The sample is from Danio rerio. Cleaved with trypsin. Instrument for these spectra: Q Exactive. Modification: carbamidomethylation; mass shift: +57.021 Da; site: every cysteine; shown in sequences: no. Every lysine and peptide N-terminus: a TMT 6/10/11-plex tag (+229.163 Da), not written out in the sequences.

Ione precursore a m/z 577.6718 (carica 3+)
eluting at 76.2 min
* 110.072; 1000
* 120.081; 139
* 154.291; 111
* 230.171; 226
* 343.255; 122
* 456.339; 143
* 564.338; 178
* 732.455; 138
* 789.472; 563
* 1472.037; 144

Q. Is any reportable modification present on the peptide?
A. Negative.

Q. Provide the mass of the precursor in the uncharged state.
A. 1729.994 Da, where the mass equals 3 times (m/z − 1.00728).

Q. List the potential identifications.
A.
- LLFEGLHQMGK (secure, 99%)

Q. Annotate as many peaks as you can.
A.
110.07  imm(H)
789.47  b5
230.17  tag ion
564.34  y3
456.34  b2
120.08  imm(F)
732.46  b4
343.26  b1

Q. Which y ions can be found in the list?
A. y3.

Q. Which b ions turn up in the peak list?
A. b1, b2, b4 and b5.